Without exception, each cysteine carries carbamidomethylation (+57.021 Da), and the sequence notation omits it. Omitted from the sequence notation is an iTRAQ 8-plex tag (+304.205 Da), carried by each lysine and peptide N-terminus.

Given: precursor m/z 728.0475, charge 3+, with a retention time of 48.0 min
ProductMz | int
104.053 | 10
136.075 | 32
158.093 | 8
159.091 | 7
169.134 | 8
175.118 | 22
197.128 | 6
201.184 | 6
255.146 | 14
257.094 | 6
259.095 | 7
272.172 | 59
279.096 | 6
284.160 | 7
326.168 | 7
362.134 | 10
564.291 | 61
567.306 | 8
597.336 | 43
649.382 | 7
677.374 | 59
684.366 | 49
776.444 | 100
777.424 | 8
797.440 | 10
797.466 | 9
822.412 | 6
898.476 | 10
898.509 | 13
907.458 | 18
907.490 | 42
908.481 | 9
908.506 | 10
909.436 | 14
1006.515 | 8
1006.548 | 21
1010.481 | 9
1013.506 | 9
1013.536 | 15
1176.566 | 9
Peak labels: 104.053 is imm(M), 136.075 is imm(Y), 158.093 is y1-17, 169.134 is int. PV-28, 175.118 is y1, 197.128 is int. PV, 255.146 is y2-17, 272.172 is y2, 279.096 is int. YD, 284.160 is int. SPV, 326.168 is int. PVE, 564.291 is b3, 597.336 is y5, 649.382 is a4, 677.374 is b4, 684.366 is y6, 776.444 is b5, 797.440 is y7, 898.509 is y8, 907.490 is b6, 1006.548 is b7, 1013.536 is y9
Potential peptides:
- GSDLVMVYDTLSPVEPR, near certain, 99%
Modifications: only the fixed ones | Molecular formula: C89[13C]7H156N23[15N]O31S | Calculated monoisotopic mass: 2181.1294 Da | Precursor mass error: -4.0 ppm | Share of listed intensity explained: 79% | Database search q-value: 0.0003 | Protein's organism: Felis catus | Measured neutral mass: 2181.121 Da | Order taken from the database: G1-D3, P13-E15

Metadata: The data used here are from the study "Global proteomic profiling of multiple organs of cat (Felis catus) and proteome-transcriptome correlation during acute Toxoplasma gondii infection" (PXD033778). This sample is of Felis catus origin. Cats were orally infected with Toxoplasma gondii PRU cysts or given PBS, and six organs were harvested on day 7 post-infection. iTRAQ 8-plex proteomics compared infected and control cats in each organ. The proteins underwent trypsin digestion. Spectrometer: TripleTOF 5600.